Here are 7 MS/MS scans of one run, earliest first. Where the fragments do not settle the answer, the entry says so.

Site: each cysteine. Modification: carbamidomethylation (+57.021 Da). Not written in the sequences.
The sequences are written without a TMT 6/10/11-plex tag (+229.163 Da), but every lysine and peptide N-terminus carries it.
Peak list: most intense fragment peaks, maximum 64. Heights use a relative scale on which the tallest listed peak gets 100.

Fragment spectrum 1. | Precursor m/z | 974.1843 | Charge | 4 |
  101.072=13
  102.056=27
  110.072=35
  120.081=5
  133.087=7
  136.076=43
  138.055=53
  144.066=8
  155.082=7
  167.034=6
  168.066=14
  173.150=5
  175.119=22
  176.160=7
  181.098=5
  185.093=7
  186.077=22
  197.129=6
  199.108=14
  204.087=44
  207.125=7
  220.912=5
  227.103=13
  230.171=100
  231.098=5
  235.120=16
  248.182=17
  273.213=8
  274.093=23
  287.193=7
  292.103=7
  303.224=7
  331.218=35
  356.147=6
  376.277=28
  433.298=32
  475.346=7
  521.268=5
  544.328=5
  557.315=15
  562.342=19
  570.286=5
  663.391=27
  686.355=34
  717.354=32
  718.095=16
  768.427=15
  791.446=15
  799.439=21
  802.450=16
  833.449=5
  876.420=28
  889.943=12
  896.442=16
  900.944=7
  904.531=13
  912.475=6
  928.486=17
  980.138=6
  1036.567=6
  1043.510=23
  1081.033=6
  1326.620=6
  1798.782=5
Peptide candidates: {"TPEELEDVS(ph)DLEDDHEVRSHT(ph)S(ph)IQTEGK": "35%", "TPEELEDVS(ph)DLEDDHEVRS(ph)HTS(ph)IQTEGK": "30%", "TPEELEDVS(ph)DLEDDHEVRS(ph)HT(ph)SIQTEGK": "15%", "TPEELEDVSDLEDDHEVRS(ph)HT(ph)S(ph)IQTEGK": "10%"}
Same sequence; the site is what is uncertain.
Interpreted peaks for the first candidate:
  101.072=13 <Q immonium>
  102.056=27 <E immonium>
  110.072=35 <H immonium>
  120.081=5 <unknown>
  133.087=7 <unknown>
  136.076=43 <unknown>
  138.055=53 <unknown>
  144.066=8 <unknown>
  155.082=7 <unknown>
  167.034=6 <unknown>
  168.066=14 <unknown>
  173.150=5 <unknown>
  175.119=22 <unknown>
  176.160=7 <unknown>
  181.098=5 <unknown>
  185.093=7 <unknown>
  186.077=22 <unknown>
  197.129=6 <unknown>
  199.108=14 <unknown>
  204.087=44 <unknown>
  207.125=7 <unknown>
  220.912=5 <unknown>
  227.103=13 <unknown>
  230.171=100 <cleaved tag>
  231.098=5 <unknown>
  235.120=16 <unknown>
  248.182=17 <unknown>
  273.213=8 <unknown>
  274.093=23 <unknown>
  287.193=7 <unknown>
  292.103=7 <unknown>
  303.224=7 <a1>
  331.218=35 <b1>
  356.147=6 <internal PEE>
  376.277=28 <y1>
  433.298=32 <y2>
  475.346=7 <unknown>
  521.268=5 <unknown>
  544.328=5 <y3-H2O>
  557.315=15 <b3>
  562.342=19 <y3>
  570.286=5 <unknown>
  663.391=27 <y4>
  686.355=34 <b4>
  717.354=32 <unknown>
  718.095=16 <unknown>
  768.427=15 <unknown>
  791.446=15 <y5>
  799.439=21 <b5>
  802.450=16 <unknown>
  833.449=5 <unknown>
  876.420=28 <unknown>
  889.943=12 <unknown>
  896.442=16 <unknown>
  900.944=7 <unknown>
  904.531=13 <y6>
  912.475=6 <unknown>
  928.486=17 <b6>
  980.138=6 <unknown>
  1036.567=6 <unknown>
  1043.510=23 <b7>
  1081.033=6 <unknown>
  1326.620=6 <b10-H3PO4>
  1798.782=5 <unknown>

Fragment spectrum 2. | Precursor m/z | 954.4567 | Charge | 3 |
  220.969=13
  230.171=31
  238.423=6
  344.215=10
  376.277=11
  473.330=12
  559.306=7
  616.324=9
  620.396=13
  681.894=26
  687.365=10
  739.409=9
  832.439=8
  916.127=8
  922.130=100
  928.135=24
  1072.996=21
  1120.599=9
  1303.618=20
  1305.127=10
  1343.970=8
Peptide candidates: {"NSGAGAS(ph)GGSGSGEN(deam)GRVVSQDFPK": "50%", "NSGAGAS(ph)GGSGSGENGRVVSQDFPK isolated at M+1": "10%", "NSGAGASGGSGSGENGRVVS(ph)QDFPK isolated at M+1": "10%", "NSGAGASGGS(ph)GSGENGRVVSQDFPK isolated at M+1": "10%"}
Interpreted peaks for the first candidate:
  220.969=13 <unknown>
  230.171=31 <cleaved tag>
  238.423=6 <unknown>
  344.215=10 <b1>
  376.277=11 <y1>
  473.330=12 <y2>
  559.306=7 <b4>
  616.324=9 <b5>
  620.396=13 <y3>
  681.894=26 <unknown>
  687.365=10 <b6>
  739.409=9 <unknown>
  832.439=8 <unknown>
  916.127=8 <unknown>
  922.130=100 <unknown>
  928.135=24 <unknown>
  1072.996=21 <unknown>
  1120.599=9 <unknown>
  1303.618=20 <unknown>
  1305.127=10 <unknown>
  1343.970=8 <unknown>

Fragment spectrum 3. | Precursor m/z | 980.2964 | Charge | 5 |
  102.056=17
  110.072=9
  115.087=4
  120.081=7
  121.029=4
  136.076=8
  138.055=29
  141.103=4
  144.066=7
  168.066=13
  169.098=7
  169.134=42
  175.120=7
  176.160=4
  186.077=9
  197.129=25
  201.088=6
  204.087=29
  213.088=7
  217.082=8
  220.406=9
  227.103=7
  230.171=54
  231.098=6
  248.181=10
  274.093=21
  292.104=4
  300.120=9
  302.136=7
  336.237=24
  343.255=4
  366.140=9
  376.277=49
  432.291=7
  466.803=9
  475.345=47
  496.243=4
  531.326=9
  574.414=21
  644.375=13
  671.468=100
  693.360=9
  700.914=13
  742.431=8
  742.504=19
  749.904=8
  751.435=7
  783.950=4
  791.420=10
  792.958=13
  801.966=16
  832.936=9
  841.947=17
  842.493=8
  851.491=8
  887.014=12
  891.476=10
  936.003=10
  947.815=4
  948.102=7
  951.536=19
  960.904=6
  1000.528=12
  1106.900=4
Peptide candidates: {"LYKS(ph)EPELTTVAEVDESNGEEKSEPVS(ph)ETEAPVVK isolated at M+1": "45%", "LYKS(ph)EPELTTVAEVDESNGEEKSEPVSET(ph)EAPVVK isolated at M+1": "35%"}
Same sequence; the site is what is uncertain.
Interpreted peaks for the first candidate:
  102.056=17 <E immonium>
  110.072=9 <unknown>
  115.087=4 <unknown>
  120.081=7 <unknown>
  121.029=4 <unknown>
  136.076=8 <Y immonium>
  138.055=29 <unknown>
  141.103=4 <internal AP-CO>
  144.066=7 <unknown>
  168.066=13 <unknown>
  169.098=7 <internal AP>
  169.134=42 <internal PV-CO>
  175.120=7 <unknown>
  176.160=4 <unknown>
  186.077=9 <unknown>
  197.129=25 <internal PV>
  201.088=6 <internal AE>
  204.087=29 <unknown>
  213.088=7 <internal ET-H2O>
  217.082=8 <internal ES>
  220.406=9 <unknown>
  227.103=7 <internal EP>
  230.171=54 <cleaved tag>
  231.098=6 <internal ET>
  248.181=10 <unknown>
  274.093=21 <unknown>
  292.104=4 <unknown>
  300.120=9 <unknown>
  302.136=7 <internal TEA>
  336.237=24 <y4^2>
  343.255=4 <b1>
  366.140=9 <unknown>
  376.277=49 <y1>
  432.291=7 <b3^2>
  466.803=9 <b4-H3PO4^2>
  475.345=47 <y2>
  496.243=4 <unknown>
  531.326=9 <b5-H3PO4^2>
  574.414=21 <y3>
  644.375=13 <b7-H3PO4^2>
  671.468=100 <y4>
  693.360=9 <b7^2>
  700.914=13 <b8-H3PO4^2>
  742.431=8 <unknown>
  742.504=19 <y5>
  749.904=8 <b8^2>
  751.435=7 <b9-H3PO4^2>
  783.950=4 <unknown>
  791.420=10 <b9-H2O^2>
  792.958=13 <unknown>
  801.966=16 <b10-H3PO4^2>
  832.936=9 <unknown>
  841.947=17 <b10-H2O^2>
  842.493=8 <unknown>
  851.491=8 <b11-H3PO4^2>
  887.014=12 <b12-H3PO4^2>
  891.476=10 <b11-H2O^2>
  936.003=10 <b12^2>
  947.815=4 <unknown>
  948.102=7 <unknown>
  951.536=19 <b13-H3PO4^2>
  960.904=6 <unknown>
  1000.528=12 <b13^2>
  1106.900=4 <unknown>

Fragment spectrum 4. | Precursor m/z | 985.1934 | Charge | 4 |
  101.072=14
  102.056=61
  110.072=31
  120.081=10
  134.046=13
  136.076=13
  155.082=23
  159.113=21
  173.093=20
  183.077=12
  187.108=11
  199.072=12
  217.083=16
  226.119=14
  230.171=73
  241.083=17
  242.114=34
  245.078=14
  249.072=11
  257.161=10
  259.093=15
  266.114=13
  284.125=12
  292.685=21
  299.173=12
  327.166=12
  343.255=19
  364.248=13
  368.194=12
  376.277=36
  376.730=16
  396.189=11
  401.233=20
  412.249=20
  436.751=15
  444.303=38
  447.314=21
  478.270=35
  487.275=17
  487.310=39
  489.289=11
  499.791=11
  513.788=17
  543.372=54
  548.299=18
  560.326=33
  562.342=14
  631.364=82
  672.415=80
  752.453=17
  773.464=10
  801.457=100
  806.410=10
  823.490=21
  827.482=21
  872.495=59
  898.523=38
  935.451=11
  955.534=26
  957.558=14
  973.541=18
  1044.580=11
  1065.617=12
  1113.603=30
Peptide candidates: {"ITVEEALAHPY(ph)LEQYYDPTDEPVAEEPFTFD": "25%", "ITVEEALAHPYLEQYY(ph)DPTDEPVAEEPFTFD": "15%", "ITVEEALAHPYLEQY(ph)YDPTDEPVAEEPFTFD": "15%"}
Same sequence; the site is what is uncertain.
Interpreted peaks for the first candidate:
  101.072=14 <Q immonium>
  102.056=61 <E immonium>
  110.072=31 <H immonium>
  120.081=10 <F immonium>
  134.046=13 <y1>
  136.076=13 <Y immonium>
  155.082=23 <unknown>
  159.113=21 <unknown>
  173.093=20 <unknown>
  183.077=12 <unknown>
  187.108=11 <unknown>
  199.072=12 <unknown>
  217.083=16 <unknown>
  226.119=14 <unknown>
  230.171=73 <cleaved tag>
  241.083=17 <unknown>
  242.114=34 <unknown>
  245.078=14 <unknown>
  249.072=11 <unknown>
  257.161=10 <unknown>
  259.093=15 <unknown>
  266.114=13 <unknown>
  284.125=12 <unknown>
  292.685=21 <unknown>
  299.173=12 <unknown>
  327.166=12 <unknown>
  343.255=19 <b1>
  364.248=13 <unknown>
  368.194=12 <unknown>
  376.277=36 <unknown>
  376.730=16 <unknown>
  396.189=11 <unknown>
  401.233=20 <unknown>
  412.249=20 <unknown>
  436.751=15 <unknown>
  444.303=38 <b2>
  447.314=21 <unknown>
  478.270=35 <unknown>
  487.275=17 <unknown>
  487.310=39 <unknown>
  489.289=11 <unknown>
  499.791=11 <unknown>
  513.788=17 <unknown>
  543.372=54 <b3>
  548.299=18 <unknown>
  560.326=33 <unknown>
  562.342=14 <unknown>
  631.364=82 <unknown>
  672.415=80 <b4>
  752.453=17 <unknown>
  773.464=10 <a5>
  801.457=100 <b5>
  806.410=10 <unknown>
  823.490=21 <unknown>
  827.482=21 <unknown>
  872.495=59 <b6>
  898.523=38 <unknown>
  935.451=11 <unknown>
  955.534=26 <unknown>
  957.558=14 <unknown>
  973.541=18 <unknown>
  1044.580=11 <unknown>
  1065.617=12 <unknown>
  1113.603=30 <unknown>

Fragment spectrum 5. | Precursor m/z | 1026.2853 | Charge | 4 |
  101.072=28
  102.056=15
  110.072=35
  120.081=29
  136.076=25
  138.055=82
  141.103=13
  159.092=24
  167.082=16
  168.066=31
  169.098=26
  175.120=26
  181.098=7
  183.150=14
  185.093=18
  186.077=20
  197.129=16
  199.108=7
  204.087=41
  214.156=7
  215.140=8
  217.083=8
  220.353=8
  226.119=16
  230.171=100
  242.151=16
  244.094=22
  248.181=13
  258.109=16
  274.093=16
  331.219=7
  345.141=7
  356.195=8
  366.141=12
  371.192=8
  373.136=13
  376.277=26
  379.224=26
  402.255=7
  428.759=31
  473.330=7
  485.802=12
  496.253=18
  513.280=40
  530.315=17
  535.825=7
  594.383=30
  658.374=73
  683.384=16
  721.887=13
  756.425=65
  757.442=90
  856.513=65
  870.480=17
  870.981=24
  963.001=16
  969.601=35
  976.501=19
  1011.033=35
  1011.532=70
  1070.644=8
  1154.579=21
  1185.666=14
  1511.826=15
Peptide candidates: {"TAGAQVVLTDQELQLWPS(ph)DLDKPSASEGLPPGSR isolated at M+1": "85%"}
PTMs: phosphorylation on S18
Bonds covered: 15 of 33
Residues whose order the peaks leave open: G3-A4, Q11-D19, L20-D21, P23-E27, G28-L29, P30-S33
Interpreted peaks:
  101.072=28 <Q immonium>
  102.056=15 <E immonium>
  110.072=35 <unknown>
  120.081=29 <unknown>
  136.076=25 <unknown>
  138.055=82 <unknown>
  141.103=13 <unknown>
  159.092=24 <W immonium>
  167.082=16 <unknown>
  168.066=31 <unknown>
  169.098=26 <unknown>
  175.120=26 <y1>
  181.098=7 <unknown>
  183.150=14 <unknown>
  185.093=18 <unknown>
  186.077=20 <unknown>
  197.129=16 <unknown>
  199.108=7 <unknown>
  204.087=41 <unknown>
  214.156=7 <unknown>
  215.140=8 <unknown>
  217.083=8 <unknown>
  220.353=8 <unknown>
  226.119=16 <unknown>
  230.171=100 <cleaved tag>
  242.151=16 <unknown>
  244.094=22 <unknown>
  248.181=13 <unknown>
  258.109=16 <unknown>
  274.093=16 <unknown>
  331.219=7 <b1>
  345.141=7 <internal TDQ>
  356.195=8 <internal GAQV>
  366.141=12 <unknown>
  371.192=8 <internal QEL>
  373.136=13 <internal DQE>
  376.277=26 <unknown>
  379.224=26 <unknown>
  402.255=7 <b2>
  428.759=31 <unknown>
  473.330=7 <unknown>
  485.802=12 <unknown>
  496.253=18 <y5-NH3>
  513.280=40 <y5>
  530.315=17 <b4>
  535.825=7 <unknown>
  594.383=30 <unknown>
  658.374=73 <b5>
  683.384=16 <y7>
  721.887=13 <unknown>
  756.425=65 <y13^2>
  757.442=90 <b6>
  856.513=65 <b7>
  870.480=17 <y15^2>
  870.981=24 <y15^2+i>
  963.001=16 <unknown>
  969.601=35 <b8>
  976.501=19 <unknown>
  1011.033=35 <y18-H3PO4^2>
  1011.532=70 <y18-H3PO4^2+i>
  1070.644=8 <b9>
  1154.579=21 <y12>
  1185.666=14 <b10>
  1511.826=15 <unknown>

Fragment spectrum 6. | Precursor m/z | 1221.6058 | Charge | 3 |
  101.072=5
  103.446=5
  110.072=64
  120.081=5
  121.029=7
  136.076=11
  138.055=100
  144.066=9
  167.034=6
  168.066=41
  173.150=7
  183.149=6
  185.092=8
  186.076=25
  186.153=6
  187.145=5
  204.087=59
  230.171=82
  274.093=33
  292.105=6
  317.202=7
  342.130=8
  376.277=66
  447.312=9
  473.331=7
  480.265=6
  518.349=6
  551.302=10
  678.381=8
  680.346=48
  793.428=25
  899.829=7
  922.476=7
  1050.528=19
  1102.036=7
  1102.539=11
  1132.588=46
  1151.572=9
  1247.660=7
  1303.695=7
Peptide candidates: {"SYAEIEQTITLDHSEGFS(ph)VLPDELCAAK isolated at M+1": "30%", "SYAEIEQTITLDHS(ph)EGFSVLPDELCAAK isolated at M+1": "30%", "SYAEIEQTIT(ph)LDHSEGFSVLPDELCAAK isolated at M+1": "25%", "SYAEIEQT(ph)ITLDHSEGFSVLPDELCAAK isolated at M+1": "5%"}
Same sequence; the site is what is uncertain.
Interpreted peaks for the first candidate:
  101.072=5 <Q immonium>
  103.446=5 <unknown>
  110.072=64 <H immonium>
  120.081=5 <F immonium>
  121.029=7 <unknown>
  136.076=11 <Y immonium>
  138.055=100 <unknown>
  144.066=9 <unknown>
  167.034=6 <unknown>
  168.066=41 <unknown>
  173.150=7 <unknown>
  183.149=6 <unknown>
  185.092=8 <unknown>
  186.076=25 <unknown>
  186.153=6 <unknown>
  187.145=5 <unknown>
  204.087=59 <unknown>
  230.171=82 <cleaved tag>
  274.093=33 <unknown>
  292.105=6 <unknown>
  317.202=7 <b1>
  342.130=8 <internal PDE>
  376.277=66 <y1>
  447.312=9 <y2>
  473.331=7 <unknown>
  480.265=6 <b2>
  518.349=6 <y3>
  551.302=10 <b3>
  678.381=8 <y4>
  680.346=48 <b4>
  793.428=25 <b5>
  899.829=7 <unknown>
  922.476=7 <b6>
  1050.528=19 <b7>
  1102.036=7 <unknown>
  1102.539=11 <unknown>
  1132.588=46 <y8>
  1151.572=9 <b8>
  1247.660=7 <unknown>
  1303.695=7 <unknown>

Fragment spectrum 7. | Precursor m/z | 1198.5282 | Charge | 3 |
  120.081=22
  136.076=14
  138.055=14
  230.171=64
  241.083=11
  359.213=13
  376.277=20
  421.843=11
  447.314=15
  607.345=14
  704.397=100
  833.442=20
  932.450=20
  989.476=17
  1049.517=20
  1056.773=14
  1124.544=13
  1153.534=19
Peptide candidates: {"EGTQASEGYFS(ph)QSQEEEFAQSEEPCAK isolated at M+2": "40%", "EGTQASEGYFSQS(ph)QEEEFAQSEEPCAK isolated at M+2": "40%", "EGTQASEGY(ph)FSQSQEEEFAQSEEPCAK isolated at M+2": "5%"}
Same sequence; the site is what is uncertain.
Interpreted peaks for the first candidate:
  120.081=22 <F immonium>
  136.076=14 <Y immonium>
  138.055=14 <unknown>
  230.171=64 <cleaved tag>
  241.083=11 <unknown>
  359.213=13 <b1>
  376.277=20 <y1>
  421.843=11 <unknown>
  447.314=15 <y2>
  607.345=14 <y3>
  704.397=100 <y4>
  833.442=20 <y5>
  932.450=20 <b7>
  989.476=17 <b8>
  1049.517=20 <y7>
  1056.773=14 <unknown>
  1124.544=13 <unknown>
  1153.534=19 <unknown>

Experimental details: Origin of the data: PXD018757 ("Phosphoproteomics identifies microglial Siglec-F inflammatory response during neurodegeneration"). The sample originates from Mus musculus. Recorded for this sample: method: TMT labelled, phosphopeptide enrichment, LC-MS/MS. Digestion: trypsin. Spectra were acquired by HCD fragmentation.